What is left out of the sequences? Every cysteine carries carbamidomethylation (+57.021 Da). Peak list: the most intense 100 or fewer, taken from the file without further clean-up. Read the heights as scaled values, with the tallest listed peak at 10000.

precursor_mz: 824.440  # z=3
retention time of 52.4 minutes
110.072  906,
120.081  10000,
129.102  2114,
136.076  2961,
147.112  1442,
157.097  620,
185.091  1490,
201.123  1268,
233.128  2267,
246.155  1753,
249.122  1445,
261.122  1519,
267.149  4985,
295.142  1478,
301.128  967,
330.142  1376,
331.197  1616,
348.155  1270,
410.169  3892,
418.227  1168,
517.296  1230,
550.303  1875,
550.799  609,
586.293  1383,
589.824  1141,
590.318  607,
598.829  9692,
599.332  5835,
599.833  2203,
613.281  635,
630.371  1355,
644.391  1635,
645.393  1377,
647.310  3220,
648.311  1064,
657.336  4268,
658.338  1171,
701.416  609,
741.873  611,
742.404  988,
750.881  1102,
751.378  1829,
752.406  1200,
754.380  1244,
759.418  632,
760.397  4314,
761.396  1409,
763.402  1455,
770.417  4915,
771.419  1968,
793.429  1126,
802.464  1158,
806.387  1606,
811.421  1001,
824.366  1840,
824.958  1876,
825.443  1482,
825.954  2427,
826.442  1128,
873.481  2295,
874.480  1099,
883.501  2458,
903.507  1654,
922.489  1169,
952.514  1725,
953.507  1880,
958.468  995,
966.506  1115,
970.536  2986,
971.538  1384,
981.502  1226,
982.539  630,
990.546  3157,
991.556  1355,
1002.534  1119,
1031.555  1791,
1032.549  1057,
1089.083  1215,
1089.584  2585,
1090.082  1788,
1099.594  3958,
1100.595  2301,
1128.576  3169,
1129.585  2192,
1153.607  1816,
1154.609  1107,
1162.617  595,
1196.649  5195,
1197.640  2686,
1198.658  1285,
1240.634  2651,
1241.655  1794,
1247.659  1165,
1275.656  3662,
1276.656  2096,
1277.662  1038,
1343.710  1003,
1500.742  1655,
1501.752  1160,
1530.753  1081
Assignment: FFDLALNHVAFPPLEDKLEQK (99%)
PTMs: none | Molecular formula: C117H175N27O32 | Explained intensity: 44% | Protein match: Signal recognition particle subunit SRP68 (SRP68, Q9UHB9)
Assignments: 110.07 imm H; 120.08 imm F; 129.10 y1-H2O; 147.11 y1; 267.15 a2; 295.14 b2; 410.17 b3; 517.30 y4; 550.30 y9²⁺; 589.82 y10-H2O²⁺; 590.32 y10-NH3²⁺; 598.83 y10²⁺; 599.33 y10²⁺ isotope; 599.83 y10²⁺ 2nd isotope; 742.40 y6-H2O; 958.47 b8; 966.51 y17-NH3²⁺; 1002.53 y8; 1031.56 y18²⁺; 1089.08 y19²⁺; 1089.58 y19²⁺ isotope; 1090.08 y19²⁺ 2nd isotope; 1099.59 y9; 1100.60 y9 isotope; 1128.58 b10; 1129.59 b10 isotope; 1153.61 y20-H2O²⁺; 1162.62 y20²⁺; 1196.65 y10; 1247.66 a11; 1275.66 b11; 1276.66 b11 isotope; 1277.66 b11 2nd isotope; 1343.71 y11

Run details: The analysed material came from Homo sapiens. The technique used to fragment the peptides was HCD.